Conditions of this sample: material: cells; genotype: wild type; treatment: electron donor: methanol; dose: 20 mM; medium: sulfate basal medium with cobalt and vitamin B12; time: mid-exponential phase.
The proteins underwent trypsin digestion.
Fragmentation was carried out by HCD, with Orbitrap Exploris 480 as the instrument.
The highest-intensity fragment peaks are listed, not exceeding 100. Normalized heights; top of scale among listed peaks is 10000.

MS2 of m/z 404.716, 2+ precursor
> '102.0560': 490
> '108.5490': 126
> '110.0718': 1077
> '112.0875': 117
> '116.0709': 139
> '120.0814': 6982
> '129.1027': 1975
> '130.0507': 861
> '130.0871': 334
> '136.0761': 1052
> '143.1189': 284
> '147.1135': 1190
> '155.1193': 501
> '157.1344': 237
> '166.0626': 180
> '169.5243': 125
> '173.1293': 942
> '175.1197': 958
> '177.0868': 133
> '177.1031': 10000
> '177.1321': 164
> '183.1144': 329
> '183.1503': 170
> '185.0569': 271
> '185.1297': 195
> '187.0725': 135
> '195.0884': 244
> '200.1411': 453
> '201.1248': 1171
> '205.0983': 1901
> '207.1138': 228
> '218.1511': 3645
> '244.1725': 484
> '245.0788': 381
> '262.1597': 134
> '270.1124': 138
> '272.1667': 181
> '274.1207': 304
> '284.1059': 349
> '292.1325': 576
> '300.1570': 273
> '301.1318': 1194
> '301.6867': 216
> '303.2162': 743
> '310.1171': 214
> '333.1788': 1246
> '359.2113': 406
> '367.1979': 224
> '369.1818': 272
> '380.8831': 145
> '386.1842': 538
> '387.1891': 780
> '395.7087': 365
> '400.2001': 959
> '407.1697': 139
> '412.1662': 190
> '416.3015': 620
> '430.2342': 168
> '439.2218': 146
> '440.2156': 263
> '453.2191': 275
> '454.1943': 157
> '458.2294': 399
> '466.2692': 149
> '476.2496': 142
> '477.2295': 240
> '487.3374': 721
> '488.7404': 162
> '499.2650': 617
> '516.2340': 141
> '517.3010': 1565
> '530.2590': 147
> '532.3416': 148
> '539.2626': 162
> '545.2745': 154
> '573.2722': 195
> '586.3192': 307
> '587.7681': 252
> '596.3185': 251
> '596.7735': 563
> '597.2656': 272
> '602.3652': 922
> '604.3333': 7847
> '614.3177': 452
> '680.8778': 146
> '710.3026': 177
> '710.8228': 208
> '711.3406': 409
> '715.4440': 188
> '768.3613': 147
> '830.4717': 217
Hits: {"GFSLADAK": "near certain, 98%"}
Chemical formula: C36H57N9O12; Theoretical neutral mass: 807.4127 Da; Explained intensity: 64%; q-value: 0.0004; Neutral mass: 807.417 Da; Stretches of unproven order: G1-F2, L4-A5
Identified fragments:
* 147.1135 = y1
* 218.1511 = y2
* 333.1788 = y3
* 517.3010 = y5
* 604.3333 = y6
* 205.0983 = b2
* 292.1325 = b3
* 476.2496 = b5
* 129.1027 = y1-H2O
* 130.0871 = y1-NH3
* 200.1411 = y2-H2O
* 201.1248 = y2-NH3
* 387.1891 = y4-NH3
* 586.3192 = y6-H2O
* 367.1979 = y7-H2O++
* 274.1207 = b3-H2O
* 573.2722 = b6-H2O
* 177.1031 = a2
* 395.7087 = parent-H2O++
* 157.1344 = internal LA-CO
* 185.1297 = internal LA
* 187.0725 = internal AD
* 300.1570 = internal LAD
* 120.0814 = Imm-F
Further peaks fit a co-eluting peptide: IDRNPLDGHATDLDAIKR/5 at m/z 404.82, with y1 175.1197, y2 303.2162, y3 416.3015, y4 487.3374, b4 499.2650, b5 596.3185, y5 602.3652, y7 830.4717